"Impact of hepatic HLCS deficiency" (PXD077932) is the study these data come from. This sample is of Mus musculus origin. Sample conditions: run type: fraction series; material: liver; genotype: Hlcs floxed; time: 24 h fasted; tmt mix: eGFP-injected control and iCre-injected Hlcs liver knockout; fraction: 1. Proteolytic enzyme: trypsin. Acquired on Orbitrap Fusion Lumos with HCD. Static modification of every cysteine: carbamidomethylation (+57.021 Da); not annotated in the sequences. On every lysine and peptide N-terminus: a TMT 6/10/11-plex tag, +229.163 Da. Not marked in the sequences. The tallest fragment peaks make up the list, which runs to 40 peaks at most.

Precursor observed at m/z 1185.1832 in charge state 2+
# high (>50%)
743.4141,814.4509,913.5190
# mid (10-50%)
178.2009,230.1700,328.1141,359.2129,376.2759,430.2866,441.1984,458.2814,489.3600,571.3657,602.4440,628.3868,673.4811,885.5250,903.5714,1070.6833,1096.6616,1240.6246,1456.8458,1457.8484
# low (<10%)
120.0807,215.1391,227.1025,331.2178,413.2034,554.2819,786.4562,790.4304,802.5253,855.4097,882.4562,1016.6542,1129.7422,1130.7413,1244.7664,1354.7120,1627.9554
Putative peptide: EVLGDAVPDDILTEAILK
Certainty: firm
Runners-up: nothing close
Modifications: only the fixed ones
Molecular formula: C101[13C]8H183N21[15N]2O34
Monoisotopic mass: 2368.3507 Da
Error: +0.5 ppm
Matched intensity: 85%
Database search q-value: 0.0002
Organism: Mus musculus
Precursor neutral mass: 2368.352 Da
Stretches of unproven order: P8-D9
Fragment assignments:
* 215.14 = internal LT
* 230.17 = tag ion
* 328.11 = internal PDD
* 331.22 = a1
* 359.21 = b1
* 376.28 = y1
* 430.29 = a2
* 441.20 = internal PDDI
* 458.28 = b2
* 489.36 = y2
* 554.28 = internal PDDIL
* 571.37 = b3
* 602.44 = y3
* 628.39 = b4
* 673.48 = y4
* 743.41 = b5
* 786.46 = a6
* 802.53 = y5
* 814.45 = b6
* 885.53 = a7
* 903.57 = y6
* 913.52 = b7
* 1016.65 = y7
* 1129.74 = y8
* 1130.74 = y8 isotope
* 1240.62 = b10
* 1244.77 = y9
* 1456.85 = y11
* 1457.85 = y11 isotope